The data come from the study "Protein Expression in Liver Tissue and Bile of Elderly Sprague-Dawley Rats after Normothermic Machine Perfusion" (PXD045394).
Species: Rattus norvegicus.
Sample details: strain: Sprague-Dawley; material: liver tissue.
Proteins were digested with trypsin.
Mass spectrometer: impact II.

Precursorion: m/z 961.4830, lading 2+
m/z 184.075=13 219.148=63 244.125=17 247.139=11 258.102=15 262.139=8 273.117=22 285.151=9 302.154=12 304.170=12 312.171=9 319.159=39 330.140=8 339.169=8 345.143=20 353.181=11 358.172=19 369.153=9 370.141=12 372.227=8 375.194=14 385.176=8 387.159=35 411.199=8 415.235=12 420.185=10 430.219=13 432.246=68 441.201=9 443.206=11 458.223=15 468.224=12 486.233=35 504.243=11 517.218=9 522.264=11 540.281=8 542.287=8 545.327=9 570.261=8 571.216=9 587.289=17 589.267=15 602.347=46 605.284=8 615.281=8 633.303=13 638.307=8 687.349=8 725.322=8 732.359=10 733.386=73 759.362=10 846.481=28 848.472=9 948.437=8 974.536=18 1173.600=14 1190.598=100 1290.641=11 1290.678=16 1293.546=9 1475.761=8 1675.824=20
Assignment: FVGGSGQVSEQIMGLLGDK (almost certain)
PTMs: none
Formula: C83H136N22O28S
Calculated mass: 1920.9615 Da
Error: -5.2 ppm
Share of listed intensity explained: 58%
Bond coverage: 12 of 18
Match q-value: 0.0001
Source protein: Amine oxidase [flavin-containing] A (Maoa, P21396)
Protein positions: 219-237
Precursor neutral mass: 1920.951 Da
Fragment annotation:
1190.598,y11
733.386,y7
432.246,y4
219.148,a2
602.347,y6
319.159,y3
846.481,y8
273.117,internal SGQ
1675.824,y17
974.536,y9
244.125,y2-H2O
587.289,y11-NH3²⁺
458.223,internal SEQI
1173.600,y11-NH3
633.303,b7
415.235,internal IMGL
304.170,b3
302.154,internal IMG
247.139,b2
732.359,b8
545.327,y5
262.139,y2
615.281,b7-H2O
948.437,b10
330.140,internal GSGQ